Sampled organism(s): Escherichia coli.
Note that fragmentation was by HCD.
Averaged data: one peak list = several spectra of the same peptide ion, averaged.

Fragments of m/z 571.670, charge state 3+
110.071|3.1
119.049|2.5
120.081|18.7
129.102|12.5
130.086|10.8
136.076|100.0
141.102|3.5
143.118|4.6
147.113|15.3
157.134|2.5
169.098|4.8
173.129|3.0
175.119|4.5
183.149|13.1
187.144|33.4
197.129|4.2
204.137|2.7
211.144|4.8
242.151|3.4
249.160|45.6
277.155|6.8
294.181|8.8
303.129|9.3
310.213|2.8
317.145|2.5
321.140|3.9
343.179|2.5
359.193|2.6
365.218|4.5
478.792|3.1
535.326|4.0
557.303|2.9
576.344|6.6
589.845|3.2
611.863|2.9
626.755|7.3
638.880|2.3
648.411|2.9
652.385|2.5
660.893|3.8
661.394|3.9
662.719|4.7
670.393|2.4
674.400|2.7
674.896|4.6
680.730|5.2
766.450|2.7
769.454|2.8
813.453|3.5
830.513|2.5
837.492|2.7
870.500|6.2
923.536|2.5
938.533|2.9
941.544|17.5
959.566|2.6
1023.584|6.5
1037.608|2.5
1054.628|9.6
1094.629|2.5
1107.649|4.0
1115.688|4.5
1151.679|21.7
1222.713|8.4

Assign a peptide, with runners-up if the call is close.
YITLAPIATVLGLAFK, carrying a sodium ion in place of a proton (+21.982 Da) at an undetermined site
How sure: high, 99%

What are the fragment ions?
169.098 y1
557.303 y5
670.393 y6
769.454 y7
870.500 y8
941.544 y9
1054.628 y10
1151.679 y11
576.344 y11++
1222.713 y12
611.863 y12++
277.155 b2
923.536 y9-H2O
1037.608 y10-NH3
249.160 a2
183.149 internal PI-CO
211.144 internal PI
242.151 internal GLA
120.081 immonium F
136.076 immonium Y

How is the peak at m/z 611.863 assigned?
m/z 611.863 is assigned as y12++, that is, the last 12 residues (APIATVLGLAFK), charge 2+.

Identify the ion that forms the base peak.
m/z 136.076 is assigned as immonium Y, that is, the immonium ion of tyrosine.

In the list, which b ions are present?
b2.

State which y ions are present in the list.
y1, y5, y6, y7, y8, y9, y10, y11 and y12.